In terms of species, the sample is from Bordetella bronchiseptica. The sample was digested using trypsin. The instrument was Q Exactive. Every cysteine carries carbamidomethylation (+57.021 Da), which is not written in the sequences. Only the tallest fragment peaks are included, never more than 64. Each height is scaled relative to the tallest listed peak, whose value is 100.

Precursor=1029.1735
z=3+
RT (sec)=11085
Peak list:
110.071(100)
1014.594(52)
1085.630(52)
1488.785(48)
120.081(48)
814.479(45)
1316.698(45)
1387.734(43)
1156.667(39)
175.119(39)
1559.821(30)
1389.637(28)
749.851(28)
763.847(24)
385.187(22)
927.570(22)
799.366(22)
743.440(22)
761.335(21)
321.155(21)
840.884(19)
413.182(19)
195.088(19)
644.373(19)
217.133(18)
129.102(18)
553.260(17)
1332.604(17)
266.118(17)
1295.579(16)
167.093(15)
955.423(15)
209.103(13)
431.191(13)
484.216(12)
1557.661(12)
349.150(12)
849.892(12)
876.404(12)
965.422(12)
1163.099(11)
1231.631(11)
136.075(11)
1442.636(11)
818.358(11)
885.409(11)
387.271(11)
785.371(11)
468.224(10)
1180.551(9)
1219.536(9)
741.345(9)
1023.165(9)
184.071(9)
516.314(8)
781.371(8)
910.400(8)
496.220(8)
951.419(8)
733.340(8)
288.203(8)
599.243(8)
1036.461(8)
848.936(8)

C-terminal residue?
Arginine (R)

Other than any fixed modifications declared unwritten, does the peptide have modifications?
None.

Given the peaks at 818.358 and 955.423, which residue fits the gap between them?
Gap 137.065: histidine (H), residue mass 137.059.

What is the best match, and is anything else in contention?
GSGFFQHGHTYLGHATACAASLAVQEVIR
Confidence in the match: near certain, 99%

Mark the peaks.
110.071 immonium H
120.081 immonium F
136.075 immonium Y
167.093 HG-CO internal
175.119 y1
184.071 b3-H2O
195.088 HG internal
209.103 HA internal
288.203 y2
321.155 a4
349.150 b4
387.271 y3
468.224 a5
496.220 b5
516.314 y4
644.373 y5
733.340 a7
743.440 y6
761.335 b7
763.847 b14^2
799.366 b15^2
814.479 y7
818.358 b8
840.884 b16-H2O^2
848.936 y16^2
849.892 b16^2
876.404 b17-H2O^2
885.409 b17^2
955.423 b9
965.422 b18^2
1014.594 y9
1023.165 p-H2O^3
1036.461 b20^2
1085.630 y10
1156.667 y11
1163.099 y22^2
1219.536 b11
1231.631 y23^2
1316.698 y12
1332.604 b12
1387.734 y13
1389.637 b13
1488.785 y14
1559.821 y15